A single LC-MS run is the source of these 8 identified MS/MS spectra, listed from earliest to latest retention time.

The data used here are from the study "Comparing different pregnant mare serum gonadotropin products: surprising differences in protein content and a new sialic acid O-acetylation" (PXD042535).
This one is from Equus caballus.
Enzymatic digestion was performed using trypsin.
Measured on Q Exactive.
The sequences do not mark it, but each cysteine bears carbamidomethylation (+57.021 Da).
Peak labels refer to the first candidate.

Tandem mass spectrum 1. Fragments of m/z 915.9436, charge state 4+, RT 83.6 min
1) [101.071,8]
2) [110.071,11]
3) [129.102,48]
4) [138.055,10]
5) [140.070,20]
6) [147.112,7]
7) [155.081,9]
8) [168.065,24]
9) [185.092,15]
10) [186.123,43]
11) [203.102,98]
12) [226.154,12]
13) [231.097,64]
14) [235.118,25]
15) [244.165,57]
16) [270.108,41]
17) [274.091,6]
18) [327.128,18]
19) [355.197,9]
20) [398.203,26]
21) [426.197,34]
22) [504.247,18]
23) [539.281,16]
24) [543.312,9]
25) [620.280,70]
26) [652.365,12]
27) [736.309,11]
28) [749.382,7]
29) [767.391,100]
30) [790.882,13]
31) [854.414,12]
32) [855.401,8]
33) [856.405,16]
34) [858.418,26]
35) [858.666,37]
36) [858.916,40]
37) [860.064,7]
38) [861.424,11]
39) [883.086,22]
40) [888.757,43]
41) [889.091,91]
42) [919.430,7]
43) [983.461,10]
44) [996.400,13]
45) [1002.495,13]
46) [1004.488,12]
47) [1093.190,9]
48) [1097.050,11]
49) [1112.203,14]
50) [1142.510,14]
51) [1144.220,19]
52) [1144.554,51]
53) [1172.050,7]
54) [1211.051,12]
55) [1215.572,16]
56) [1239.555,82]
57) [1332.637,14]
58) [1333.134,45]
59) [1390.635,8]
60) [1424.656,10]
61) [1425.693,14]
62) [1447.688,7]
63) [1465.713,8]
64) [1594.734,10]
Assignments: 147.112 (y1 +K), 244.165 (y2 +P), 504.247 (y4 +ME), 1142.510 (y10), 1239.555 (y11 +P), 620.280 (y11++), 1424.656 (y13 +GK), 790.882 (y15++ +GV), 855.401 (y16++ +E), 919.430 (y17++ +Q), 983.461 (y18++ +Q), 1172.050 (y21++ +TYL), 1215.572 (y22++ +S), 856.405 (y23+++ +H), 1332.637 (y24++ +P), 888.757 (y24+++), 1002.495 (y27+++ +LLD), 1144.220 (y32+++), 858.418 (y32++++), 231.097 (b2 +TE), 129.102 (y1-H2O), 226.154 (y2-H2O), 355.197 (y3-H2O), 203.102 (a2), 270.108 (PGD internal), 327.128 (PGDG internal), 426.197 (PGDGV internal), 539.281 (PGDGVL internal), 101.071 (imm Q), 110.071 (imm H), 858.666 (y32++++ isotope), 858.916 (y32++++ 2nd isotope), 889.091 (y24+++ isotope), 1144.554 (y32+++ isotope)
Best hit: TEPGDGVLLDPHSTYLQQEGVGKPPEPAEDMEPK
Match confidence: 0.90
PTMs: none
Calculated mass: 3659.7301 Da
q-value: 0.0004
Protein match: Trans-golgi network protein 2 (TGOLN2, A0A3Q2KP35)
Residues: 262-295

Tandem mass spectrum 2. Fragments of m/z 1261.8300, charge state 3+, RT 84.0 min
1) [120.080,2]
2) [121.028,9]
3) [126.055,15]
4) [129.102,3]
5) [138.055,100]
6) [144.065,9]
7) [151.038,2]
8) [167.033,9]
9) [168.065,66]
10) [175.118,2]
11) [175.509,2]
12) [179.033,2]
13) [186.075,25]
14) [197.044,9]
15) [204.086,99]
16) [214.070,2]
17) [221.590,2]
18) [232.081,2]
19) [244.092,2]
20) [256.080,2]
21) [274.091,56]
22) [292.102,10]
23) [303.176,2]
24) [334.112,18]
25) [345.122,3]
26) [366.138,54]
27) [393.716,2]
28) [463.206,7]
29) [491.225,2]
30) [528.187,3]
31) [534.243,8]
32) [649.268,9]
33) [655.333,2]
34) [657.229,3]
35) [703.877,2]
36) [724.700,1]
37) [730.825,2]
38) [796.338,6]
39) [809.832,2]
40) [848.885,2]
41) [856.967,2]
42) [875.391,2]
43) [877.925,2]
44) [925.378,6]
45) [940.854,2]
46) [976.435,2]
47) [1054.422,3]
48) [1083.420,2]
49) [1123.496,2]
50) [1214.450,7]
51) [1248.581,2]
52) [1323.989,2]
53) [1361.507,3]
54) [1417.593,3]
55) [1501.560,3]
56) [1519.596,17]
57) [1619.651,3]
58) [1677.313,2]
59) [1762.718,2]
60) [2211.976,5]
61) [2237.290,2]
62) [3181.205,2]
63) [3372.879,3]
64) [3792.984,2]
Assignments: 175.118 (y1 +R), 303.176 (y2 +Q), 463.206 (y3 +C), 534.243 (y4 +A), 649.268 (y5 +D), 796.338 (y6 +F), 925.378 (y7 +E), 1054.422 (y8 +E), 1214.450 (y9 +C), 1361.507 (y10 +F), 1519.596 (y12 +GT), 809.832 (y13++ +V), 491.225 (b4), 875.391 (b8), 976.435 (b9 +T), 1123.496 (b10 +F), 345.122 (b3-H2O), 120.080 (imm F)
Best hit: CTTKPSEATFSCNCDDQYVGTFCEEFDACQR
Match confidence: 0.90
PTMs: only the fixed ones
Calculated mass: 3782.4688 Da
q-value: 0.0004
Protein match: Delta and Notch-like epidermal growth factor-related receptor (DNER, A0A3Q2HIA5)
Residues: 322-352

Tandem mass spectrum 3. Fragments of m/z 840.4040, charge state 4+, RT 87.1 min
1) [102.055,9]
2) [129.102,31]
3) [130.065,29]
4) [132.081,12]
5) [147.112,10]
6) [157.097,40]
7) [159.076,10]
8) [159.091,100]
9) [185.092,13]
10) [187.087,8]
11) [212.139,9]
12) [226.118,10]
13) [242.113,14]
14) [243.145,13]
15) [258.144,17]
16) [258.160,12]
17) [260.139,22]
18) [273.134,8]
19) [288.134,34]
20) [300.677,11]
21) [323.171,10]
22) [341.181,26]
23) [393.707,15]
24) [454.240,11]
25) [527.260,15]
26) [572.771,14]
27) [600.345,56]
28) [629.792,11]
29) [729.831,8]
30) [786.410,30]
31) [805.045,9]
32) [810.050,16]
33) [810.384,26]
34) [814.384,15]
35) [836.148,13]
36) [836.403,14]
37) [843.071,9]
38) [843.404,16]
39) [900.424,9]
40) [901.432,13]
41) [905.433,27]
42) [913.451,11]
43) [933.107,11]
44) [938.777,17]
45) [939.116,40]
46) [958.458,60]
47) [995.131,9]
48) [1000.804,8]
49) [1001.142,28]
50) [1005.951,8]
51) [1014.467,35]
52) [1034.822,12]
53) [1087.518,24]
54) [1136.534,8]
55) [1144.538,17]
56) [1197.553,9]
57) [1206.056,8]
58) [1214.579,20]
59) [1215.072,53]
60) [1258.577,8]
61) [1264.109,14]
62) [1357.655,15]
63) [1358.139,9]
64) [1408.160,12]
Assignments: 147.112 (y1 +K), 600.345 (y5), 300.677 (y5++), 786.410 (y7 +GE), 393.707 (y7++), 901.432 (y8 +D), 958.458 (y9 +G), 1144.538 (y10 +W), 572.771 (y10++), 1258.577 (y11 +N), 629.792 (y11++), 729.831 (y13++ +AE), 1014.467 (y18++), 1214.579 (y22++), 810.050 (y22+++), 1264.109 (y23++ +V), 843.071 (y23+++), 938.777 (y25+++ +TW), 1000.804 (y26+++ +W), 157.097 (b2 +VG), 258.144 (b3 +T), 1005.951 (y18-NH3++), 1206.056 (y22-NH3++), 341.181 (b4-H2O), 527.260 (b5-H2O), 814.384 (b7-H2O), 913.451 (b8-H2O), 129.102 (a2), 836.148 (p-NH3++++), 159.076 (GT internal), 243.145 (NK internal), 260.139 (TW-CO internal), 288.134 (TW internal), 454.240 (PNNK internal), 102.055 (imm E), 159.091 (imm W), 810.384 (y22+++ isotope), 836.403 (p-NH3++++ isotope), 843.404 (y23+++ isotope), 939.116 (y25+++ isotope), 1001.142 (y26+++ isotope), 1215.072 (y22++ isotope)
Best hit: VGTTWTWVGTNKPLTEEAENWGDGEPNNKK
Match confidence: 0.99
PTMs: none
Calculated mass: 3357.5902 Da
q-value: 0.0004
Protein match: Selectin L (SELL, F7E0Z9)
Residues: 94-123

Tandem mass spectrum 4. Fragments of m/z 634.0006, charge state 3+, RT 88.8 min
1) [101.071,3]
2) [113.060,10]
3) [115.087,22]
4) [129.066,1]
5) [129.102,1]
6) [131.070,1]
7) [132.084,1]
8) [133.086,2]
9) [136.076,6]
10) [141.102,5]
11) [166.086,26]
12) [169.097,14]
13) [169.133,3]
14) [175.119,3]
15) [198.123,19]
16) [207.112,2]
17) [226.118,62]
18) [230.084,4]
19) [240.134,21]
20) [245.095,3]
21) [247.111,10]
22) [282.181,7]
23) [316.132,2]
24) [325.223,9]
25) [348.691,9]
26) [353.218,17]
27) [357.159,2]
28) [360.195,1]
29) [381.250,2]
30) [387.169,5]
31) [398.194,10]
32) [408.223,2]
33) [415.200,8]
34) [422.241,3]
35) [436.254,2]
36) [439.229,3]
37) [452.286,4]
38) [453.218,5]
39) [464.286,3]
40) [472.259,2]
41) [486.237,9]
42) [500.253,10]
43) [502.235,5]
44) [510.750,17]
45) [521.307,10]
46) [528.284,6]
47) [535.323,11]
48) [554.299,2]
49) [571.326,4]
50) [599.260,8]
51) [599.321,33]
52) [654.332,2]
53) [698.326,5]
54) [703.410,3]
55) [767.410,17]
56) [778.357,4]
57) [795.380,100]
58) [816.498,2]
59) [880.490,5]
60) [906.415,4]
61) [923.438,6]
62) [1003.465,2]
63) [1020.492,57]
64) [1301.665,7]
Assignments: 175.119 (y1 +R), 439.229 (y3 +TY), 599.260 (y4 +C), 698.326 (y5 +V), 795.380 (y6 +P), 398.194 (y6++), 923.438 (y7 +Q), 1020.492 (y8 +P), 510.750 (y8++), 1301.665 (y11 +PAI), 247.111 (b2 +VM[Oxidation]), 415.200 (b4 +PA), 486.237 (b5 +A), 599.321 (b6 +L), 767.410 (b8 +PA), 880.490 (b9 +I), 778.357 (y6-NH3), 906.415 (y7-NH3), 453.218 (y7-H2O++), 1003.465 (y8-NH3), 502.235 (y8-NH3++), 422.241 (b5-CH4SO), 535.323 (b6-CH4SO), 703.410 (b8-CH4SO), 816.498 (b9-CH4SO), 571.326 (a6), 141.102 (PA-CO internal), 169.097 (PA internal), 198.123 (PQ-CO internal), 226.118 (PQ internal), 240.134 (PAA internal), 245.095 (M[Oxidation]P internal), 282.181 (ALP internal), 316.132 (M[Oxidation]PA internal), 353.218 (PAAL internal), 357.159 (PVC internal), 387.169 (M[Oxidation]PAA internal), 436.254 (IPQP internal), 521.307 (PAALPA internal), 101.071 (imm Q), 136.076 (imm Y)
Best hit: VM[Oxidation]PAALPAIPQPVCTYR
Match confidence: 0.99
PTMs: oxidation on M2
Calculated mass: 1898.9747 Da
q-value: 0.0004
Protein match: Lutropin/choriogonadotropin subunit beta (LHB, P08751)
Residues: 64-80

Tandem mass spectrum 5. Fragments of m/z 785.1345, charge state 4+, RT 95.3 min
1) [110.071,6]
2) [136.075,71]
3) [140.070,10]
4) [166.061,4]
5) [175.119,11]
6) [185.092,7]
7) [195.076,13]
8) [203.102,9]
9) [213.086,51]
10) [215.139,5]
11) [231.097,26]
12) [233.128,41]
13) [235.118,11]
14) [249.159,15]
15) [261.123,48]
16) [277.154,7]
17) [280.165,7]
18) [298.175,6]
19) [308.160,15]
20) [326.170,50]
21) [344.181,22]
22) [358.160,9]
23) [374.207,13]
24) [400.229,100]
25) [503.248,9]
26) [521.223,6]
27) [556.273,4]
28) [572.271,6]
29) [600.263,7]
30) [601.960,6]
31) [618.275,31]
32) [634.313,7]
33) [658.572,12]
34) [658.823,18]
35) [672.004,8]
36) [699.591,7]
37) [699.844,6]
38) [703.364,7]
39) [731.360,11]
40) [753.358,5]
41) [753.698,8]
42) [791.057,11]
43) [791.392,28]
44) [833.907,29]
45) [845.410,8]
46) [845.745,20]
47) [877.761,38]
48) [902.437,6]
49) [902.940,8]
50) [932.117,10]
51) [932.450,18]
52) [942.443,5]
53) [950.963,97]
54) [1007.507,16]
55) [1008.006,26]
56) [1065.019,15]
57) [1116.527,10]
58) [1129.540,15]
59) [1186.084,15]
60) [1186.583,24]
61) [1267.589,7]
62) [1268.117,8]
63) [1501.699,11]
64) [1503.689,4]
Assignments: 175.119 (y1 +R), 400.229 (y3 +PQ), 833.907 (y13++), 556.273 (y13+++), 902.437 (y14++ +H), 601.960 (y14+++), 950.963 (y15++ +P), 634.313 (y15+++), 1007.507 (y16++ +I), 672.004 (y16+++), 1065.019 (y17++ +D), 1129.540 (y18++ +E), 753.358 (y18+++), 1186.084 (y19++ +L), 791.057 (y19+++), 845.410 (y20+++ +Y), 877.761 (y21+++ +P), 932.117 (y22+++ +Y), 231.097 (b2 +ET), 344.181 (b3 +I), 942.443 (y15-NH3++), 213.086 (b2-H2O), 326.170 (b3-H2O), 203.102 (a2), 215.139 (TI internal), 233.128 (YP-CO internal), 235.118 (PH internal), 249.159 (IY-CO internal), 261.123 (YP internal), 277.154 (IY internal), 358.160 (LED internal), 374.207 (IYP internal), 503.248 (PYLE internal), 521.223 (YLED internal), 618.275 (PYLED internal), 731.360 (PYLEDI internal), 110.071 (imm H), 136.075 (imm Y), 753.698 (y18+++ isotope), 791.392 (y19+++ isotope), 845.745 (y20+++ isotope), 902.940 (y14++ isotope), 932.450 (y22+++ isotope), 1008.006 (y16++ isotope), 1186.583 (y19++ isotope)
Best hit: ETIYPYLEDIPHPEVNWIPCRDPQR
Match confidence: 0.99
PTMs: only the fixed ones
Calculated mass: 3136.5077 Da
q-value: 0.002

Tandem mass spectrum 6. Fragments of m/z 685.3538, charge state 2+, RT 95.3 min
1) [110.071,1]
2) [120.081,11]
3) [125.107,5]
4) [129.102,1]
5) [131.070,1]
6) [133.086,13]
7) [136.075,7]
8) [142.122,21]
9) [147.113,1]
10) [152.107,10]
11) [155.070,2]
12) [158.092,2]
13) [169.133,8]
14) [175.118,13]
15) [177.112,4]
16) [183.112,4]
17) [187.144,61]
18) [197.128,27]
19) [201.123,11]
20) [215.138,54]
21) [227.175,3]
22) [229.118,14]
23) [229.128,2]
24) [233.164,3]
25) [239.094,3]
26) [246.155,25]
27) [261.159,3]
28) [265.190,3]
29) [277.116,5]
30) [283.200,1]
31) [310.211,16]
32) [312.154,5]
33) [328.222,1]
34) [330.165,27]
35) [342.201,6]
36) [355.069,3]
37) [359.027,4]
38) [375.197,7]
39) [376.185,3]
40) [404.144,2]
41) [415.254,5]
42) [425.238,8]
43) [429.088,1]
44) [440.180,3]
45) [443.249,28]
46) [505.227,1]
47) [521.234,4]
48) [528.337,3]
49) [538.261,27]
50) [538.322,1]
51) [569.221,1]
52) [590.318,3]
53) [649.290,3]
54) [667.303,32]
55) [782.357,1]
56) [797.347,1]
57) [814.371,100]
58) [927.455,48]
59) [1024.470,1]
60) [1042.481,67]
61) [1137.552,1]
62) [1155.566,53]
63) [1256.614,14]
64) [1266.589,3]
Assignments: 175.118 (y1 +R), 246.155 (y2 +A), 375.197 (y3 +E), 538.261 (y4 +Y), 667.303 (y5 +E), 814.371 (y6 +F), 927.455 (y7 +I), 1042.481 (y8 +D), 1155.566 (y9 +L), 1256.614 (y10 +T), 215.138 (b2 +LT), 328.222 (b3 +L), 443.249 (b4 +D), 158.092 (y1-NH3), 229.128 (y2-NH3), 521.234 (y4-NH3), 649.290 (y5-H2O), 797.347 (y6-NH3), 1024.470 (y8-H2O), 1137.552 (y9-H2O), 197.128 (b2-H2O), 310.211 (b3-H2O), 425.238 (b4-H2O), 538.322 (b5-H2O), 187.144 (a2), 415.254 (a4), 201.123 (LD-CO internal), 229.118 (LD internal), 233.164 (IF-CO internal), 261.159 (IF internal), 277.116 (FE internal), 312.154 (TLD-H2O internal), 330.165 (TLD internal), 342.201 (LDI internal), 376.185 (DIF internal), 440.180 (FEY internal), 505.227 (DIFE internal), 569.221 (FEYE internal), 120.081 (imm F), 136.075 (imm Y)
Best hit: LTLDIFEYEAR
Match confidence: 0.99
PTMs: none
Calculated mass: 1368.6925 Da
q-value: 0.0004
Protein match: Adhesion G protein-coupled receptor F5 (ADGRF5, A0A9L0TRV1)
Residues: 353-363

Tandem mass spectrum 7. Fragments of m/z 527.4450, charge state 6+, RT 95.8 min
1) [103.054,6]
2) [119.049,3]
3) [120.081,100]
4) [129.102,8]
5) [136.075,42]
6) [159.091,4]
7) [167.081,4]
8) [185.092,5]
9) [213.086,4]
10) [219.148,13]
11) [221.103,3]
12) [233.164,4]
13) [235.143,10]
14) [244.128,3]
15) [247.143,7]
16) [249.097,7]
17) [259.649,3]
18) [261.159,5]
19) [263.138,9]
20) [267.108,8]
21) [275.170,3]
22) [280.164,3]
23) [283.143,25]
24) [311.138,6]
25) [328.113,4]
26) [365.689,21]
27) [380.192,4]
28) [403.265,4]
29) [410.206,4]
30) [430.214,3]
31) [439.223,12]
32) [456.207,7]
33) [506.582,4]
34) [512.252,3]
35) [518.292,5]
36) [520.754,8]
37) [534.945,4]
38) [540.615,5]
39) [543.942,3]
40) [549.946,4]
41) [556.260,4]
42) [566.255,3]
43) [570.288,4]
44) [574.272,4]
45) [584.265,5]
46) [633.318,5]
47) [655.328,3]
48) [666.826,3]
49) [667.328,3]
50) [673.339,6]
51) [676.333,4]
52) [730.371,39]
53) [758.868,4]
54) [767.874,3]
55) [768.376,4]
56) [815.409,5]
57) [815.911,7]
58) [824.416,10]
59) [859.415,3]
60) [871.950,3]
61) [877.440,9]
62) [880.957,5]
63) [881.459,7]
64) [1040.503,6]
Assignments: 275.170 (y2 +QK), 403.265 (y3 +K), 518.292 (y4 +D), 259.649 (y4++), 633.318 (y5 +D), 730.371 (y6 +P), 365.689 (y6++), 244.128 (y6+++), 877.440 (y7 +F), 439.223 (y7++), 1040.503 (y8 +Y), 520.754 (y8++), 570.288 (y9++ +V), 267.108 (b2 +EH), 380.192 (b3 +I), 574.272 (b5 +GH), 673.339 (b6 +V), 859.415 (b7 +W), 430.214 (b7++), 767.874 (b13++), 512.252 (b13+++), 824.416 (b14++ +I), 549.946 (b14+++), 880.957 (b15++ +I), 881.459 (b22+++), 129.102 (y1-H2O), 249.097 (b2-H2O), 556.260 (b5-H2O), 655.328 (b6-H2O), 666.826 (b11-H2O++), 758.868 (b13-H2O++), 815.409 (b14-H2O++), 871.950 (b15-H2O++), 167.081 (PS-H2O internal), 185.092 (PS internal), 213.086 (DP internal), 219.148 (FV-CO internal), 233.164 (LF-CO internal), 235.143 (VY-CO internal), 247.143 (FV internal), 261.159 (LF internal), 263.138 (VY internal), 283.143 (YF-CO internal), 311.138 (YF internal), 328.113 (PDD internal), 410.206 (FVY internal), 456.207 (PDDK internal), 584.265 (PDDKQ internal), 120.081 (imm F), 136.075 (imm Y), 159.091 (imm W), 667.328 (b11-H2O++ isotope), 768.376 (b13++ isotope), 815.911 (b14-H2O++ isotope)
Best hit: EHIGHVWFTKDPSIILFVYFPDDKQK
Match confidence: 0.99
PTMs: none
Calculated mass: 3158.6229 Da
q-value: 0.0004
Protein match: Lipocalin/cytosolic fatty-acid binding domain-containing protein (LOC100050100, A0A9L0RPN5)
Residues: 114-139

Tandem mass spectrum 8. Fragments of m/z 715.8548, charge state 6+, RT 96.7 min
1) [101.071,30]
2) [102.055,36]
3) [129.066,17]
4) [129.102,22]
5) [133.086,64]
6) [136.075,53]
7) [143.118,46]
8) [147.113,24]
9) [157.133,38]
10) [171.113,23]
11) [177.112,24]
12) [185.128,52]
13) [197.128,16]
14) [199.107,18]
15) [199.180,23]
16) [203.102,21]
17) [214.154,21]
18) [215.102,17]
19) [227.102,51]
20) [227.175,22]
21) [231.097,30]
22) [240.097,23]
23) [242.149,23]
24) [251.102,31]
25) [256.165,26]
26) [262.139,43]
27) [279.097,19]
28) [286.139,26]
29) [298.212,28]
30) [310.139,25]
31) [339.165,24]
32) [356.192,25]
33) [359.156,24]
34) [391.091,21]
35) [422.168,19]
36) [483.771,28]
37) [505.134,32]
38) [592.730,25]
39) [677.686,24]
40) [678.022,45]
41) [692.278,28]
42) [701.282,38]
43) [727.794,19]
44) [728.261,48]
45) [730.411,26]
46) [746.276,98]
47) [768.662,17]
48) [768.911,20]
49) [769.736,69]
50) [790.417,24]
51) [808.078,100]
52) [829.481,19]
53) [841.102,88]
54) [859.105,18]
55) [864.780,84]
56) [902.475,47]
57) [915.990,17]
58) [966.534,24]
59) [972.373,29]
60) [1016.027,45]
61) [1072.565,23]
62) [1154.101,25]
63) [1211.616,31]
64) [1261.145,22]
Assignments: 147.113 (y1 +K), 262.139 (y2 +D), 730.411 (y6), 829.481 (y7 +V), 966.534 (y8 +H), 483.771 (y8++), 790.417 (y13++), 1016.027 (y17++), 677.686 (y17+++), 1072.565 (y18++ +I), 1154.101 (y19++ +Y), 769.736 (y19+++), 1211.616 (y20++ +D), 808.078 (y20+++), 1261.145 (y21++ +V), 841.102 (y21+++), 864.780 (y22+++ +A), 902.475 (y23+++ +L), 242.149 (b2 +QL), 356.192 (b3 +N), 746.276 (b6 +CDD), 972.373 (b8 +PE), 129.102 (y1-H2O), 339.165 (b3-NH3), 728.261 (b6-H2O), 101.071 (a1), 214.154 (a2), 143.118 (AV-CO internal), 157.133 (AL-CO internal), 171.113 (AV internal), 185.128 (AL internal), 199.107 (PE-CO internal), 199.180 (LL-CO internal), 203.102 (ET-CO internal), 215.102 (VD internal), 227.102 (PE internal), 227.175 (LL internal), 231.097 (ET internal), 251.102 (DY-CO internal), 256.165 (AAL internal), 279.097 (DY internal), 286.139 (AVD internal), 298.212 (ALL internal), 359.156 (TEQ internal), 391.091 (CDD internal), 505.134 (NCDD internal), 102.055 (imm E), 136.075 (imm Y), 678.022 (y17+++ isotope)
Best hit: QLNCDDPETEQAALLAVDYINSHIHQGYKHVLNQIDK
Match confidence: 0.90
PTMs: only the fixed ones
Calculated mass: 4289.0811 Da
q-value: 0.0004
Protein match: Alpha-2-HS-glycoprotein (AHSG, A0A5F5Q0V8)
Residues: 29-65